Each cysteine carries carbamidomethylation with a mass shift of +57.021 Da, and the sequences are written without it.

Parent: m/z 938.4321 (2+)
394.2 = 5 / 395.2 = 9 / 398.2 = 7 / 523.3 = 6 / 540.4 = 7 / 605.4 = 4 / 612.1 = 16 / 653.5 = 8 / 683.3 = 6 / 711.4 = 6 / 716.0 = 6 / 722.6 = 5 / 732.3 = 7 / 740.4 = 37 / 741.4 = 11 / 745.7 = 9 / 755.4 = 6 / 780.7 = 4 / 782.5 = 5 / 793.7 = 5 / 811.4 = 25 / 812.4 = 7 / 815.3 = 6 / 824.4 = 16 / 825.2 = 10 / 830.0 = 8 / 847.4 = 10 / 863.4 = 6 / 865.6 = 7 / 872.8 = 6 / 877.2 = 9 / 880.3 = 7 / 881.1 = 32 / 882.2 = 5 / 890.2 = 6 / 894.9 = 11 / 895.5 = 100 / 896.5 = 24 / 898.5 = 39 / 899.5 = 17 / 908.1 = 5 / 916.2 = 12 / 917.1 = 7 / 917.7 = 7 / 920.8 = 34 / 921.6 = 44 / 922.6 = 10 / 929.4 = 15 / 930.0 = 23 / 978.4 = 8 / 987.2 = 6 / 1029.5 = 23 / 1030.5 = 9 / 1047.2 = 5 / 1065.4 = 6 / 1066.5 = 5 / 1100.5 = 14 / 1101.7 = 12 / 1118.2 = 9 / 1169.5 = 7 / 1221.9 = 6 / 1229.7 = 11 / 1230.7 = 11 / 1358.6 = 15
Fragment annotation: y6 740.4, y7 +A 811.4, y8 +S 898.5, y9 +M 1029.5, y10 +A 1100.5, y11 +E 1229.7, y12 +E 1358.6, y15 2+ +SAM 824.4, y16 2+ +I 881.1, b8 847.4, b9 +M 978.4, b10 +S 1065.4, y3-H2O 394.2, y3-NH3 395.2, y4-NH3 523.3, precursor-H2O 2+ 929.4, y6 13C 741.4, y7 13C 812.4, y8 13C 899.5, y9 13C 1030.5, y10 13C 1101.7, y11 13C 1230.7
Candidates: {"DISAMEEAMSASLQQHK": "99%"}
Modified residues: none; Formula: C76H126N22O29S2; Calculated monoisotopic mass: 1874.8502 Da; Mass error: -0.3 ppm; Intensity explained: 41%; Cleavages seen: 9 of 16; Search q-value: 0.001; Species: Mus musculus; Order not shown by the fragments: S3-M5, S12-K17

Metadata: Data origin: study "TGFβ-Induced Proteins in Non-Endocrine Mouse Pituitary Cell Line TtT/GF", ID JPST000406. The sample material stems from Mus musculus. Sample conditions: strain: TtT/GF; material: cultured cells; silac mix: vehicle (light) and TGFβ (heavy); fraction: fraction 5. Proteins were cut into peptides with trypsin. Data acquired on LTQ Orbitrap. Fragment m/z values are accurate only to about 0.5.